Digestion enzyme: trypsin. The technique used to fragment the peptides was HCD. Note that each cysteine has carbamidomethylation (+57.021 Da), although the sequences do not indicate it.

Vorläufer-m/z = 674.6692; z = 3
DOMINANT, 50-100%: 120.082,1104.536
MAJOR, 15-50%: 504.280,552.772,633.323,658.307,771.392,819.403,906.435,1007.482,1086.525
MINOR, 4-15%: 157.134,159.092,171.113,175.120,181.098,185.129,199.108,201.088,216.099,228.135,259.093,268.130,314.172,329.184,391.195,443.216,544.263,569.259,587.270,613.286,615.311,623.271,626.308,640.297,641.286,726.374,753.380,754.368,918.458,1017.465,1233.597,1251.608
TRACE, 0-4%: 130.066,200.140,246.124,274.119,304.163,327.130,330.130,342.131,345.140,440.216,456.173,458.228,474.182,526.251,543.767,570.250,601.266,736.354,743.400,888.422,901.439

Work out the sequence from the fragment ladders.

Precursor at m/z 674.6692 and 3+, hence neutral mass 2020.986 Da.

y series, reading in from the C-terminus, initial value water plus a proton (19.018):
y1 175.120: +156.102 = R
y2 304.163: +129.043 = E
y3 391.195: +87.032 = S
y4 504.280: +113.085 = L/I
y5 633.323: +129.043 = E
y6 819.403: +186.080 = W
y7 906.435: +87.032 = S
y8 1007.482: +101.047 = T
y9 1104.536: +97.054 = P
y10 1251.608: +147.072 = F
The whole peptide (MH+) lies 770.39 above the last y ion, matching residues not identified by this step

b ladder as read from the N-terminus, with a proton (1.007) as the base:
b2 185.129: +184.122 = a gap consistent with A + L/I
b3 314.172: +129.043 = E
b4 443.216: +129.044 = E
b5 544.263: +101.047 = T
b6 658.307: +114.044 = N
b7 771.392: +113.085 = L/I
b8 918.458: +147.066 = F

Putting the steps together: (184.122 Da)EETNLFPTSWELSER. This is not a full sequence. L = Leu or Ile.

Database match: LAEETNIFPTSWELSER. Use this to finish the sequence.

184.122: LA, 184.121 by calculation
Total: 2020.974 Da calculated, 2020.986 Da from the precursor.

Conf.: 99%
Assignments:
immonium F: 120.08
a2: 157.13
immonium W: 159.09
int PT-28: 171.11
y1: 175.12
int PT-18: 181.10
b2: 185.13
int PT: 199.11
int NI-28: 200.14
int AE: 201.09
int TN: 216.10
int NI: 228.14
int SW-28: 246.12
int EE: 259.09
int SW: 274.12
y2: 304.16
b3: 314.17
int ETN-18: 327.13
int TNI: 329.18
int AEE: 330.13
int ETN: 345.14
y3: 391.20
b4: 443.22
int ETNI: 458.23
int EETN: 474.18
y4: 504.28
b5-18: 526.25
y9-18^2: 543.77
b5: 544.26
y9^2: 552.77
int PTSWE: 601.27
y5-18: 615.31
y10^2: 626.31
y5: 633.32
b6-18: 640.30
b6-17: 641.29
b6: 658.31
a7: 743.40
b7-18: 753.38
b7-17: 754.37
b7: 771.39
y6: 819.40
y7-18: 888.42
b8-17: 901.44
y7: 906.44
b8: 918.46
y8: 1007.48
y9-18: 1086.53
y9: 1104.54
y10-18: 1233.60
y10: 1251.61